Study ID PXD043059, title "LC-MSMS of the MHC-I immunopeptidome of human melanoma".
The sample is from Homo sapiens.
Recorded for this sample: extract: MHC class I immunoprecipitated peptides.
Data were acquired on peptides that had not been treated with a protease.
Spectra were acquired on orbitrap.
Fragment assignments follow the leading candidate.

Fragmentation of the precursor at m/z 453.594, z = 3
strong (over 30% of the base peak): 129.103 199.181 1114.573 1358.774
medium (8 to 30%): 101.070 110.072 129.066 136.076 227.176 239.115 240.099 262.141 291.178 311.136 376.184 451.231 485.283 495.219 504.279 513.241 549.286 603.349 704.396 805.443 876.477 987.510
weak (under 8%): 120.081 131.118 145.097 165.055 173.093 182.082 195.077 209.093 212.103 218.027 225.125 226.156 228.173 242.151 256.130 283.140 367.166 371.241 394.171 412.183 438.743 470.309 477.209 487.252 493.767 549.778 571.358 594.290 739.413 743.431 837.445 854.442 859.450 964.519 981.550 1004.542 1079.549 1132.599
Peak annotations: 199.181 -> a2; 1358.774 -> parent; 504.279 -> y4; 805.443 -> y7; 876.477 -> y8; 227.176 -> b2; 704.396 -> y6; 101.070 -> Q immonium; 987.510 -> y9-NH3; 376.184 -> y3; 603.349 -> y5; 262.141 -> y2; 371.241 -> internal KNK; 1132.599 -> y10; 242.151 -> internal IQ; 145.097 -> internal AT-CO; 487.252 -> y4-NH3; 438.743 -> y8++; 1004.542 -> y9; 228.173 -> internal VK; 859.450 -> y8-NH3; 173.093 -> internal AT; 493.767 -> y9-H2O++; 470.309 -> internal VKNK
Matches:
1) LIQQATTVKNKD (confidence 0.99)
Modified residues: none | Bonds covered: 9 of 11 | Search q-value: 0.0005 | Source protein: Large ribosomal subunit protein uL6 (RPL9, P32969) | Residues: 160-171 | Neutral mass: 1357.760 Da | Residues the ladder does not order: K11-D12